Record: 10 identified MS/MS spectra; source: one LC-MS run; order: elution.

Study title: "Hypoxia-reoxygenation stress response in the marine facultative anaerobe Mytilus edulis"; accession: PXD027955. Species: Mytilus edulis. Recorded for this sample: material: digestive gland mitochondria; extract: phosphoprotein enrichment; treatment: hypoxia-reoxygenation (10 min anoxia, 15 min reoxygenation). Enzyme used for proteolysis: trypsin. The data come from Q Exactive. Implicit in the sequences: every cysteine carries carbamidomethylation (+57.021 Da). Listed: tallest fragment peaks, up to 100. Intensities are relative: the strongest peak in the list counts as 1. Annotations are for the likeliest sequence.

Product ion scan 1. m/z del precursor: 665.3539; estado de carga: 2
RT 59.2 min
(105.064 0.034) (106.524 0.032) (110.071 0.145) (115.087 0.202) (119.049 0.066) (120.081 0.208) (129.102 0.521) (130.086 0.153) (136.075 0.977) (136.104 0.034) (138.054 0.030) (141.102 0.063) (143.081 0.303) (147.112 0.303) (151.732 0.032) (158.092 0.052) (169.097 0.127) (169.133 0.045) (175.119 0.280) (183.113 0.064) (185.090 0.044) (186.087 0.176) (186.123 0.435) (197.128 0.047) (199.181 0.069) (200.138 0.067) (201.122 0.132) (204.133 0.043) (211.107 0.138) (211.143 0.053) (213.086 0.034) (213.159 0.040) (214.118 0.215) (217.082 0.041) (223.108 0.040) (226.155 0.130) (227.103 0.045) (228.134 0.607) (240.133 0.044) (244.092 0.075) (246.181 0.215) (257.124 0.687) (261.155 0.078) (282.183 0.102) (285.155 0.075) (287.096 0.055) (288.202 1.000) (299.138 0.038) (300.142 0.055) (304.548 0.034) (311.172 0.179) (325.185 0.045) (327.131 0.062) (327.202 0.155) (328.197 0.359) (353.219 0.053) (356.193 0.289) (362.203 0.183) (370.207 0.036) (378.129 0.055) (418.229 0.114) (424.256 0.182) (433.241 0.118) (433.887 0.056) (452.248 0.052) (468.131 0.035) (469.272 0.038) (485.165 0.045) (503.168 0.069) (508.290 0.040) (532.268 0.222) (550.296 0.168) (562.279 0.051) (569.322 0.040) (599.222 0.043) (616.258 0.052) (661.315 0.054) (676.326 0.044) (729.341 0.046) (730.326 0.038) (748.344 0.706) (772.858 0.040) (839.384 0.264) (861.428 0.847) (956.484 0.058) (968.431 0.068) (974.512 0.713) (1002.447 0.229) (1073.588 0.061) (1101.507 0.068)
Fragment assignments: 115.087 [a2+]; 129.102 [y1-H2O+]; 130.086 [y1-NH3+]; 143.081 [b2+]; 147.112 [y1+]; 246.181 [y2+]; 257.124 [b3+]; 285.155 [int(ANV)]; 287.096 [int(NGD)]; 328.197 [a4+]; 356.193 [b4+]; 418.229 [y4+]; 452.248 [b5-NH3+]; 469.272 [b5+]; 532.268 [y5+]; 661.315 [y6+]; 748.344 [y7+]; 861.428 [y8+]; 974.512 [y9+]; 1073.588 [y10+]
What it could be:
- AANVLLSENGDVK (0.99)
Looks chimeric with: INVYYNEATGGK (2+, m/z 664.83): 204.133 [y2+]; 228.134 [b2+]; 261.155 [y3+]; 327.202 [b3+]; 362.203 [y4+]; 433.241 [y5+]; 562.279 [y6+]; 676.326 [y7+]; 839.384 [y8+]; 1002.447 [y9+]

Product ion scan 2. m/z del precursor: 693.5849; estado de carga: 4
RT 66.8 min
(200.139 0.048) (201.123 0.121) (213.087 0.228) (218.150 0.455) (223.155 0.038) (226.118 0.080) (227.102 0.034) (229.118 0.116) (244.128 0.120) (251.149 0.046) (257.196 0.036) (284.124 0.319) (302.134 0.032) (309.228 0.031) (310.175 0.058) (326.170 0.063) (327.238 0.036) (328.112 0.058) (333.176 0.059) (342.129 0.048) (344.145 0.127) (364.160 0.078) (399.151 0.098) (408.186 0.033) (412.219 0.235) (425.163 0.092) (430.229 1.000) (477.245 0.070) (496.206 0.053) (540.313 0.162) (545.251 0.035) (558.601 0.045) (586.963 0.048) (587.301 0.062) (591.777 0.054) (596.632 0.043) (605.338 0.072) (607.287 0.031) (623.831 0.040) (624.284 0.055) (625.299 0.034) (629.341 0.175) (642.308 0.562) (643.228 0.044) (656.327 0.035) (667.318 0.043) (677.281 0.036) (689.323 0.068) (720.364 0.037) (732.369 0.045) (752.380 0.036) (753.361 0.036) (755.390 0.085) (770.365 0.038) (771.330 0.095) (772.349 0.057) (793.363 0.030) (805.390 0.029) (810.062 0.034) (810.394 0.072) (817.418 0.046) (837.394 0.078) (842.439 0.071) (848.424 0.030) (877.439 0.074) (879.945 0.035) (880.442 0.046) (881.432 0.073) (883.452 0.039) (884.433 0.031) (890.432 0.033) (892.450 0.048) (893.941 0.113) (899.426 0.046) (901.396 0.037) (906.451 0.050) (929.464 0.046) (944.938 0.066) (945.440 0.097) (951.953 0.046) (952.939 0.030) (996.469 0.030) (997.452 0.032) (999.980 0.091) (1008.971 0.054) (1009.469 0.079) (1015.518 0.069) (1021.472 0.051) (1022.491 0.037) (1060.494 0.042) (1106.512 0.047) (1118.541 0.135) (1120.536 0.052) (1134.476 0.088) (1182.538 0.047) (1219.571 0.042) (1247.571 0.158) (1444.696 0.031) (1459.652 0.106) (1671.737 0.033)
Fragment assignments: 200.139 [y2-H2O+]; 201.123 [a2+]; 213.087 [int(DP)]; 218.150 [y2+]; 223.155 [int(HI-CO)]; 227.102 [int(PE)]; 229.118 [b2+]; 244.128 [int(DK)]; 251.149 [int(HI)]; 257.196 [int(KK)]; 284.124 [int(DPA)]; 326.170 [int(IPD)]; 328.112 [int(DDP)]; 333.176 [y3+]; 342.129 [int(PED)]; 344.145 [b3+]; 364.160 [int(PEH)]; 399.151 [int(DDPA)]; 412.219 [y4-H2O+]; 425.163 [int(PDPD)]; 430.229 [y4+]; 477.245 [int(PEHI)]; 496.206 [int(PDPDA)]; 540.313 [int(PADKK)]; 545.251 [y5+]; 642.308 [y6+]; 689.323 [precursor-NH3++++]; 755.390 [y7+]; 771.330 [int(PEDWDK)]; 810.062 [y21+++]; 810.394 [y21+++ iso1]; 883.452 [b8+]; 892.450 [y8+]; 944.938 [y16++]; 945.440 [y16++ iso1]; 1008.971 [b17++]; 1009.469 [b17++ iso1]; 1118.541 [y10+]
What it could be:
- IDDPADKKPEDWDKPEHIPDPDAK (0.99)

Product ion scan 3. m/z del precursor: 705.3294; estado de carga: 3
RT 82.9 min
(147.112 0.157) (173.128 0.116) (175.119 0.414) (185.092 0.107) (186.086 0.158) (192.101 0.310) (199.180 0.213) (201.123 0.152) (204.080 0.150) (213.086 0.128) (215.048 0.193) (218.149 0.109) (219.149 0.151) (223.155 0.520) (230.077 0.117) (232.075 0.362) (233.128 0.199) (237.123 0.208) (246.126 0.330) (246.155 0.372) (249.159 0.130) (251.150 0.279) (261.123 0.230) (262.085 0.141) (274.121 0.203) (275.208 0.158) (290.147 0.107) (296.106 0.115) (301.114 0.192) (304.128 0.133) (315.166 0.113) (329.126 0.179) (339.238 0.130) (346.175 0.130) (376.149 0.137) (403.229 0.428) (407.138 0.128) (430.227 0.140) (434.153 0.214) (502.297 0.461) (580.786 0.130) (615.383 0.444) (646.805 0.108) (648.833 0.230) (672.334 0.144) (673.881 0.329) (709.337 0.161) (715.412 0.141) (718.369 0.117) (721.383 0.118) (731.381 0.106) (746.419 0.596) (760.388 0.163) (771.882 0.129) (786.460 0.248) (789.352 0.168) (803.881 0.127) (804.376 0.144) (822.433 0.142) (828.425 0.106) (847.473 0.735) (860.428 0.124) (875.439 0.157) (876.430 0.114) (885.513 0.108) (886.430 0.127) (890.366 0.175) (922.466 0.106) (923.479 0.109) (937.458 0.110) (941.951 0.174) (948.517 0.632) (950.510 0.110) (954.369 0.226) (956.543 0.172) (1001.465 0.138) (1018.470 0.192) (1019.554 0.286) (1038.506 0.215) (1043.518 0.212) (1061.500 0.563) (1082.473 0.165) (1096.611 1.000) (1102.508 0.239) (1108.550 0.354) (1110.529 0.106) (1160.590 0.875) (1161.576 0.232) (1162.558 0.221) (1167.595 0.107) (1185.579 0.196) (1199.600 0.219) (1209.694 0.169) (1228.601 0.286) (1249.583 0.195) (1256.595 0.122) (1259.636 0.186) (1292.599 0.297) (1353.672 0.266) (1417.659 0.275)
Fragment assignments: 147.112 [y1+]; 204.080 [a2+]; 232.075 [b2+]; 315.166 [y3-H2O+]; 646.805 [y11++]; 771.882 [y14-CH4SO++]; 803.881 [y14++]; 804.376 [b7-H2O+]; 828.425 [y15-CH4SO++]; 860.428 [y15++]; 890.366 [y8-CH4SO+]; 941.951 [y16++]; 954.369 [y8+]; 1018.470 [y9-CH4SO+]; 1082.473 [y9+]; 1228.601 [y11-CH4SO+]; 1292.599 [y11+]
What it could be:
- ACYLSLNPLKEESM[+15.9949]EGEK (0.90)
Looks chimeric with: AGGDCTTMLVLDR (2+, m/z 704.83): 175.119 [y1+]; 186.086 [b3+]; 290.147 [y2+]; 301.114 [b4+]; 403.229 [y3+]; 502.297 [y4+]; 615.383 [y5+]; 746.419 [y6+]; 847.473 [y7+]; 948.517 [y8+]; 1108.550 [y9+]

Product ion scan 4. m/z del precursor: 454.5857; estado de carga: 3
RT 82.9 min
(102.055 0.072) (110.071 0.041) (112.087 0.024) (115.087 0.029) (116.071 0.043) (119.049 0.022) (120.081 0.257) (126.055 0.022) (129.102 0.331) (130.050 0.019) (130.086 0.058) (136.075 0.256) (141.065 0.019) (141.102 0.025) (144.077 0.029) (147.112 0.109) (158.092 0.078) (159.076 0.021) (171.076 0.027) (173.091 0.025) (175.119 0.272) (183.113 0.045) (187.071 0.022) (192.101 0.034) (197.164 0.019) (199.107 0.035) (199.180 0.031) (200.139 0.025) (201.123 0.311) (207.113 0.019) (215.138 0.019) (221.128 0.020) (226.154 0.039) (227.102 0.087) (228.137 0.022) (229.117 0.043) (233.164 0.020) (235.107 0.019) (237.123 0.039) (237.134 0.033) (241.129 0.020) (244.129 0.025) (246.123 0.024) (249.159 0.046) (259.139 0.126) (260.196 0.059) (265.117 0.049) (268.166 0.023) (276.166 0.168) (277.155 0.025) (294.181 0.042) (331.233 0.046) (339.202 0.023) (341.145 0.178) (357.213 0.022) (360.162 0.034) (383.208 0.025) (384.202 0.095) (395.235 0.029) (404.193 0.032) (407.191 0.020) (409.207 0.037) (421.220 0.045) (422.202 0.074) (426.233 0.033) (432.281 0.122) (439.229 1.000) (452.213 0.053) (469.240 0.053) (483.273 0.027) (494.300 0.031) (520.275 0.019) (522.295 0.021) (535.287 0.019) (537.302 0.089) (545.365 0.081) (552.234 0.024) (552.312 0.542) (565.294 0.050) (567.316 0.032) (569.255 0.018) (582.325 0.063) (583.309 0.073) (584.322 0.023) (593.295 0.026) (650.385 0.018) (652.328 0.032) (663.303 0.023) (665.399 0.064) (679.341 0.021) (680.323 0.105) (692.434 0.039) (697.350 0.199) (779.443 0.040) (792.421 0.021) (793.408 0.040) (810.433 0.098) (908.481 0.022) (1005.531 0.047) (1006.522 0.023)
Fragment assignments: 102.055 [imm(E)]; 112.087 [imm(R-NH3)]; 136.075 [imm(Y)]; 158.092 [y1-NH3+]; 175.119 [y1+]; 199.107 [int(PE-CO)]; 201.123 [a2+]; 226.154 [int(KP)]; 227.102 [int(PE)]; 229.117 [b2+]; 237.123 [int(YT-CO)]; 249.159 [int(LY-CO)]; 259.139 [y2-NH3+]; 265.117 [int(YT)]; 276.166 [y2+]; 277.155 [int(LY)]; 339.202 [b3-H2O+]; 341.145 [int(PEN)]; 357.213 [b3+]; 421.220 [y3-H2O+]; 422.202 [y3-NH3+]; 439.229 [y3+]; 469.240 [int(KPEN)]; 535.287 [y4-NH3+]; 552.312 [y4+]; 565.294 [b5-H2O+]; 567.316 [y9++]; 583.309 [b5+]; 665.399 [y5+]; 679.341 [b6-H2O+]; 680.323 [b6-NH3+]; 697.350 [b6+]; 779.443 [y6+]; 792.421 [b7-H2O+]; 793.408 [b7-NH3+]; 810.433 [b7+]; 908.481 [y7+]; 1005.531 [y8+]
What it could be:
- DLKPENLLYTR (0.99)

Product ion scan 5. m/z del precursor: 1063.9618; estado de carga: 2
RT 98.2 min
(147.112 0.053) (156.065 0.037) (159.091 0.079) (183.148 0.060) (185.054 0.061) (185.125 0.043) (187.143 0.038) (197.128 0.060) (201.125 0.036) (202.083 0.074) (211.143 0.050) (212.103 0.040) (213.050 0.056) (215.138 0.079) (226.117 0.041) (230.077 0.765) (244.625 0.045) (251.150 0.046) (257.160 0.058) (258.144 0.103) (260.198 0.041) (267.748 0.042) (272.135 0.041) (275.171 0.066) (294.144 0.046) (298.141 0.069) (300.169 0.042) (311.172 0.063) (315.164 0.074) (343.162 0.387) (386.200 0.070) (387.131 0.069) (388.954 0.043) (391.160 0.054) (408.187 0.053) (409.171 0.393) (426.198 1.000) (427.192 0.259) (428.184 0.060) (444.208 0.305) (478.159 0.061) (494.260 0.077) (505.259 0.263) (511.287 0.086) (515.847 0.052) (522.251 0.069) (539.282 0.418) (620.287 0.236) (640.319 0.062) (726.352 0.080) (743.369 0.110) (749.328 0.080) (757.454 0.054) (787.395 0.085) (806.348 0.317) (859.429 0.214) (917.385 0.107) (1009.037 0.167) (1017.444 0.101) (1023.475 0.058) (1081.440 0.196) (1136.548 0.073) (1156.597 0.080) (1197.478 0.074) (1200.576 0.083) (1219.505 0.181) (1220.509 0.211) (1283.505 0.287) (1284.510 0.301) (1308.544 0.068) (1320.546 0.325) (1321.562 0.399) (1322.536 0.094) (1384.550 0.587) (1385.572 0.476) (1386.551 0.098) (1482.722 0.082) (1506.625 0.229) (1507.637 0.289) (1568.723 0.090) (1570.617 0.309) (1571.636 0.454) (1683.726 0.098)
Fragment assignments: 147.112 [y1+]; 159.091 [imm(W)]; 187.143 [int(LT-CO)]; 197.128 [int(LT-H2O)]; 202.083 [a2+]; 213.050 [b2-NH3+]; 215.138 [int(LT)]; 230.077 [b2+]; 257.160 [y2-H2O+]; 258.144 [y2-NH3+]; 275.171 [y2+]; 300.169 [int(LW)]; 315.164 [a3+]; 343.162 [b3+]; 386.200 [y3-H2O+]; 426.198 [b4-H2O+]; 444.208 [b4+]; 478.159 [int(SDM[+15.9949]Q)]; 505.259 [y4+]; 539.282 [b5-H2O+]; 620.287 [y5+]; 726.352 [b6-NH3+]; 743.369 [b6+]; 749.328 [y6+]; 806.348 [y7+]; 917.385 [y8-NH3+]; 1017.444 [y9-CH4SO+]; 1081.440 [y9+]; 1219.505 [y11-CH4SO+]; 1220.509 [y11-CH4SO+ iso1]; 1283.505 [y11+]; 1284.510 [y11+ iso1]; 1320.546 [y12-CH4SO+]; 1321.562 [b11+]; 1384.550 [y12+]; 1506.625 [y13-CH4SO+]; 1507.637 [b13+]; 1570.617 [y13+]; 1683.726 [y14+]
What it could be:
- DNLTLWTSDM[+15.9949]QGEDTEQK (0.99)

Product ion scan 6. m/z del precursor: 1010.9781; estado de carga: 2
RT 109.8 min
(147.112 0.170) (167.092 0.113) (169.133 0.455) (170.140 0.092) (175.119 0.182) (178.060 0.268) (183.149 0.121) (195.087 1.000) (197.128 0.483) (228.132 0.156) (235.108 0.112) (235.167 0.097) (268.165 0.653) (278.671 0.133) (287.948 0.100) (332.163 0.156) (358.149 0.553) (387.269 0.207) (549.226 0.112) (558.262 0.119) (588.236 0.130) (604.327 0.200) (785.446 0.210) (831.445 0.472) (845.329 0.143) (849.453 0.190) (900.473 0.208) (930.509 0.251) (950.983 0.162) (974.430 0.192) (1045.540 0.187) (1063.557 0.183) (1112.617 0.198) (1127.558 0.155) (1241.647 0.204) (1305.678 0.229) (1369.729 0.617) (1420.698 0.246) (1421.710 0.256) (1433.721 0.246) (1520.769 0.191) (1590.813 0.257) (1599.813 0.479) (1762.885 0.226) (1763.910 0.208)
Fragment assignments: 167.092 [a2+]; 175.119 [y1+]; 195.087 [b2+]; 358.149 [b3+]; 387.269 [y3+]; 588.236 [b5+]; 785.446 [y7-CH4SO+]; 831.445 [y7-H2O+]; 845.329 [b8+]; 849.453 [y7+]; 900.473 [y8-CH4SO+]; 1045.540 [y9-H2O+]; 1063.557 [y9+]; 1305.678 [y11+]; 1369.729 [y13-CH4SO+]; 1433.721 [y13+]; 1599.813 [y15-CH4SO+]; 1762.885 [y16-CH4SO+]
What it could be:
- GHYTEGAELVDTVM[+15.9949]DVIR (0.90)

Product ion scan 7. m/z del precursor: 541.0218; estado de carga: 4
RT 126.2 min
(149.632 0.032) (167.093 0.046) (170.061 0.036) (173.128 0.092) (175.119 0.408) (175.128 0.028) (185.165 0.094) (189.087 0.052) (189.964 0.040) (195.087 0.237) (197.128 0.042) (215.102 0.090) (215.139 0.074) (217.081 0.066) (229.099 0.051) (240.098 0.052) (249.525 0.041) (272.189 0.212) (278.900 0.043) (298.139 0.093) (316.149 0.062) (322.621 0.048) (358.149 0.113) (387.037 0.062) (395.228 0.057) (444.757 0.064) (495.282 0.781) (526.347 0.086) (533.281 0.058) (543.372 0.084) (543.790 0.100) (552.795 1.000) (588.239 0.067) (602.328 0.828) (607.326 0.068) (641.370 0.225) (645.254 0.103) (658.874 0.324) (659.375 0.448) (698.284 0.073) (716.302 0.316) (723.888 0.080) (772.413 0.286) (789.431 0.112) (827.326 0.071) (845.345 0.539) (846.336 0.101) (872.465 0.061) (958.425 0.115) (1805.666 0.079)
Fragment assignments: 167.093 [a2+]; 175.119 [y1+]; 189.087 [int(DT-CO)]; 195.087 [b2+]; 215.102 [int(VD)]; 217.081 [int(DT)]; 272.189 [y4++]; 298.139 [int(VDT-H2O)]; 316.149 [int(VDT)]; 358.149 [b3+]; 395.228 [y6++]; 444.757 [y7++]; 495.282 [y8++]; 526.347 [y4-NH3+]; 543.372 [y4+]; 543.790 [y9-H2O++]; 552.795 [y9++]; 588.239 [b5+]; 602.328 [y10++]; 641.370 [y5-NH3+]; 645.254 [b6+]; 658.874 [y11++]; 659.375 [y11++ iso1]; 698.284 [b7-H2O+]; 716.302 [b7+]; 772.413 [y6-NH3+]; 789.431 [y6+]; 827.326 [b8-H2O+]; 845.345 [b8+]; 958.425 [b9+]
What it could be:
- GHYTEGAELVDTVMDVIRR (0.99)

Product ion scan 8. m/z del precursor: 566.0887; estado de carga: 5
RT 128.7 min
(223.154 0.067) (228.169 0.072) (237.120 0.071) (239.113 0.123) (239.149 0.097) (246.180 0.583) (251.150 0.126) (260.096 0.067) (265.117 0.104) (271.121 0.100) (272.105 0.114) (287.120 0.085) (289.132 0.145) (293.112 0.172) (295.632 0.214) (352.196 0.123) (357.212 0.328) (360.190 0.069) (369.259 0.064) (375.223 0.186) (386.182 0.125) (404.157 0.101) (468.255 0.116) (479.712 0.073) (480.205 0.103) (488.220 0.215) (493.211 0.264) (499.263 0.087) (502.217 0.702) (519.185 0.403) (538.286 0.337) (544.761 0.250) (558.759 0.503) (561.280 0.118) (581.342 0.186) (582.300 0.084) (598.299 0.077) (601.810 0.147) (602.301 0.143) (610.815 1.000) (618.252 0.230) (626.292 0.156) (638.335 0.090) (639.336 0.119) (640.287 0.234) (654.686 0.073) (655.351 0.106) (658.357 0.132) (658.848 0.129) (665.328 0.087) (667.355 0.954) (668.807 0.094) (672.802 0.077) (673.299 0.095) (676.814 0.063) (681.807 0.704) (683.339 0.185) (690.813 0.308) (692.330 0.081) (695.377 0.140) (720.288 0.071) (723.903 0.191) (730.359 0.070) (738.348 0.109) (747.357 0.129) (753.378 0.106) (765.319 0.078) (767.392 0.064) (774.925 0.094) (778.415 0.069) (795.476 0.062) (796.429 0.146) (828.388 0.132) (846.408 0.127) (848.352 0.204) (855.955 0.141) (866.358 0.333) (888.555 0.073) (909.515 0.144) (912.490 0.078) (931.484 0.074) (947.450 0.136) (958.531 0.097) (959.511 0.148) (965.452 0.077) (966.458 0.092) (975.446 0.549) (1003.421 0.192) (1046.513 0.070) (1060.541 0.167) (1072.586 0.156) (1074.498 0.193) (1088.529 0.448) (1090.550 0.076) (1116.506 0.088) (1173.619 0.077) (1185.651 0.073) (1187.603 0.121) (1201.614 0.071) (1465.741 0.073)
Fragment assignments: 223.154 [int(HL-CO)]; 228.169 [y2-H2O+]; 237.120 [int(YT-CO)]; 239.113 [int(TH)]; 246.180 [y2+]; 251.150 [int(HL)]; 260.096 [b4++]; 265.117 [int(YT)]; 271.121 [b2-H2O+]; 272.105 [b2-NH3+]; 289.132 [b2+]; 293.112 [int(YE)]; 352.196 [int(THL)]; 357.212 [y3-H2O+]; 369.259 [int(IVR)]; 375.223 [y3+]; 386.182 [int(FTH)]; 404.157 [b3+]; 468.255 [int(VRPD)]; 493.211 [b8-H2O++]; 499.263 [int(FTHL)]; 502.217 [b8++]; 519.185 [b4+]; 538.286 [y4+]; 558.759 [b9++]; 561.280 [y9++]; 601.810 [y10-H2O++]; 602.301 [y10-NH3++]; 610.815 [y10++]; 618.252 [b5+]; 639.336 [y5+]; 640.287 [b10++]; 658.357 [y11-H2O++]; 658.848 [y11-NH3++]; 667.355 [y11++]; 681.807 [b11-H2O++]; 690.813 [b11++]; 723.903 [y12++]; 738.348 [b12-H2O++]; 747.357 [b12++]; 753.378 [y6+]; 765.319 [b6+]; 848.352 [b7-H2O+]; 855.955 [y14++]; 866.358 [b7+]; 912.490 [y15++]; 931.484 [b15++]; 947.450 [y8-H2O+]; 965.452 [y8+]; 966.458 [y8+ iso1]; 1003.421 [b8+]; 1116.506 [b9+]
What it could be:
- CKDDVFTHLYTLIVRPDNTYEVK (0.99)

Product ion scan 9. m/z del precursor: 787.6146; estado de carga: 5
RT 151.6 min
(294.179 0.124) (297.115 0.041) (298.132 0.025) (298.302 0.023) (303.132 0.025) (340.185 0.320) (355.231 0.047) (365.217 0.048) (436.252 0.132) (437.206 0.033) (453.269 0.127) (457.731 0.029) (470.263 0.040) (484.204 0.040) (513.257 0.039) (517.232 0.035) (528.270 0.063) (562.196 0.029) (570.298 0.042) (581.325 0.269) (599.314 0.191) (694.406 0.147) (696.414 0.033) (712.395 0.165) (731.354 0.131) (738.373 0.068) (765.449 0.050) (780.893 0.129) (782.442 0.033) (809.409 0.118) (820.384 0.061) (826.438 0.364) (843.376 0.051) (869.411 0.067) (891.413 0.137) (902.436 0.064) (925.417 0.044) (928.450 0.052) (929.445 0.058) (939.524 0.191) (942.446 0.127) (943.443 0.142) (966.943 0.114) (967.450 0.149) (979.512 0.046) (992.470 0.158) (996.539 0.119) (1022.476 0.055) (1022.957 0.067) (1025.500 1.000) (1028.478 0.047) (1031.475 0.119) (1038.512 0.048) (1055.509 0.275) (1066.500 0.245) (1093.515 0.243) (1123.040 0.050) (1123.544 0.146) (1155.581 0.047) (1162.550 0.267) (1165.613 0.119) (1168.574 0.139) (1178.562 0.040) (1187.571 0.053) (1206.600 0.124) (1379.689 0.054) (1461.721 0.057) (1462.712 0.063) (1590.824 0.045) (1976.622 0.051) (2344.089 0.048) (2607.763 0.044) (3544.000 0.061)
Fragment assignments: 294.179 [int(PPV)]; 340.185 [int(IPE)]; 355.231 [int(IIQ)]; 365.217 [b4+]; 436.252 [int(PPVAA)]; 453.269 [int(IPEI)]; 513.257 [y9++]; 581.325 [int(PEIIQ)]; 599.314 [int(PPVAAY)]; 694.406 [int(PEIIQI)]; 731.354 [y13++]; 780.893 [y14++]; 902.436 [y16++]; 928.450 [y8+]; 929.445 [y8+ iso1]; 966.943 [y17++]; 967.450 [y17++ iso1]; 979.512 [b10-NH3+]; 996.539 [b10+]; 1022.476 [y18-NH3++]; 1025.500 [y9+]; 1066.500 [y19++]; 1123.040 [y20++]; 1162.550 [y10+]; 1178.562 [y21-NH3++]; 1461.721 [y13+]; 1462.712 [y13+ iso1]
What it could be:
- GLPPVAAYLNIPEIIQIAQENEVDAIHPGYGFLSER (0.90)

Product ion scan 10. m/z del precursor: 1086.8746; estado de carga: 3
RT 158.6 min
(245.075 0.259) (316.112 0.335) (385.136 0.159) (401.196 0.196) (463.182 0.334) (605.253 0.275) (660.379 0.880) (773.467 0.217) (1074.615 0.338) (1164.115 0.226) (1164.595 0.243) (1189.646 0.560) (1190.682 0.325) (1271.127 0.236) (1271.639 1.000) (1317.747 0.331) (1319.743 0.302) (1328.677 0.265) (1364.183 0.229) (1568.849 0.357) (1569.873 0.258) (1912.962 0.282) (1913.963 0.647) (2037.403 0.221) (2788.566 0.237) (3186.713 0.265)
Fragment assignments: 316.112 [int(DEA)]; 463.182 [int(AFDE)]; 605.253 [b6+]; 660.379 [y5+]; 773.467 [y6+]; 1074.615 [y9+]; 1189.646 [y10+]; 1271.127 [y22++]; 1317.747 [y11+]; 1912.962 [y16+]
What it could be:
- AAFDEAISELDALSEESYKDSTLIMQLLR (0.90)